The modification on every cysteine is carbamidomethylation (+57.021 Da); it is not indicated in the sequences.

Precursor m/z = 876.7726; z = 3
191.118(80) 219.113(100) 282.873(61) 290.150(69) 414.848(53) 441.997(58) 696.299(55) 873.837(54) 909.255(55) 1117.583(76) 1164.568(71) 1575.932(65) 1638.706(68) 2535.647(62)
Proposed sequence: AFAFVTFADDQVAQGLCGEDLIIK (60%); or other (40%)
Labelled peaks:
a2	191.118
b2	219.113
b3	290.150
y10	1117.583

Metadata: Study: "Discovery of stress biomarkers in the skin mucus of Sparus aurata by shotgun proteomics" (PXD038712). In terms of species, the sample is from Sparus aurata. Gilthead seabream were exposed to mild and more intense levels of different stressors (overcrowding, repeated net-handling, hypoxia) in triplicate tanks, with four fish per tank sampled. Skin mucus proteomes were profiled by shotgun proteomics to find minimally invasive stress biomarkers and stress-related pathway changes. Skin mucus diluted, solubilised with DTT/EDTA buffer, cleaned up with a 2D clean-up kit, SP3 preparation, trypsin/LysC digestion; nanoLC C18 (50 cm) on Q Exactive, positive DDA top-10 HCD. Conditions of this sample: material: skin mucus; treatment: hypoxia. Digest: trypsin. Spectrometer: Q Exactive.